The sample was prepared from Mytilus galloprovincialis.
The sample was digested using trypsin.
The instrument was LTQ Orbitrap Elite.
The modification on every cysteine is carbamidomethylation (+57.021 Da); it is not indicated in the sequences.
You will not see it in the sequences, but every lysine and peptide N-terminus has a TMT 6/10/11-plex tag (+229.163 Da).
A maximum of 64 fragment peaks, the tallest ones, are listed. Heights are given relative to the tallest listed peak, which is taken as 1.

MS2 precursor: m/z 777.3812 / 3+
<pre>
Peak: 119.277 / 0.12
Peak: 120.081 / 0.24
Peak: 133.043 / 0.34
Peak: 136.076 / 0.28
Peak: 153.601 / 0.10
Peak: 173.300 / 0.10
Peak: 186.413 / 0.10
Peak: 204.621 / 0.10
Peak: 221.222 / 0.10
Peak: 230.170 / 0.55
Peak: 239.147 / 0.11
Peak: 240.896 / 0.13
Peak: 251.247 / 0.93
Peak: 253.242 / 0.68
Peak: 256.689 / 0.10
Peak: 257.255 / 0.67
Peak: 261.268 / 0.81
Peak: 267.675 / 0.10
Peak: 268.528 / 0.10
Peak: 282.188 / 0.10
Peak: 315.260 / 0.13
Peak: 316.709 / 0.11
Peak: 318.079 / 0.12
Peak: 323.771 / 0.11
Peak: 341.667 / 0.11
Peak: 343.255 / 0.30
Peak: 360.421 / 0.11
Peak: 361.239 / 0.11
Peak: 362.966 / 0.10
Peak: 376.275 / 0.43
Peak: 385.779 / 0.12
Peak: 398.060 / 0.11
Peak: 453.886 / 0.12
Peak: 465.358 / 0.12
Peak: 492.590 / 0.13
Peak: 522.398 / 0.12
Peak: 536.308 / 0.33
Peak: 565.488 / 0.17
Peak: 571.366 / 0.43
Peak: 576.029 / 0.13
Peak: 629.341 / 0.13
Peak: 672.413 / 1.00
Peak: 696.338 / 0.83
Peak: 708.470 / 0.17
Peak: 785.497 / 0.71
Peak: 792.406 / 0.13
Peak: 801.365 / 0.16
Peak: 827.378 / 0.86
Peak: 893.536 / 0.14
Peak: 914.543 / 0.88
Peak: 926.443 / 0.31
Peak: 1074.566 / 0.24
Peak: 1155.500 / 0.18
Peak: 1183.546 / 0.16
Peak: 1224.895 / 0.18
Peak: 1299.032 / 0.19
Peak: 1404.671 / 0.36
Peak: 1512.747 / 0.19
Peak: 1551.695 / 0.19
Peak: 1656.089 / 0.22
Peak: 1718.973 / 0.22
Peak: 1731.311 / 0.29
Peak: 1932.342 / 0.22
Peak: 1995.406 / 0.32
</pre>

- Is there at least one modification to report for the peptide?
  Nope.

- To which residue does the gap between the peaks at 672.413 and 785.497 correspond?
  The distance between the peaks is 113.084, which fits the residue mass of leucine or isoleucine (L/I), 113.084.

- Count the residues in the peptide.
  A total of 15 residues.

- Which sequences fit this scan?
  LIDTLECTNDVMCCK
Estimated confidence: 0.99
Alternative assignments: n/a

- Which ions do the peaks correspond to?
  immonium C(cam) (133.043), whole tag (230.170), a1+ (315.260), b1+ (343.255), y1+ (376.275), y2+ (536.308), b3+ (571.366), b4+ (672.413), y3+ (696.338), b5+ (785.497), y4+ (827.378), b6+ (914.543), y5+ (926.443), b7+ (1074.566), y7+ (1155.500), b10+ (1404.671)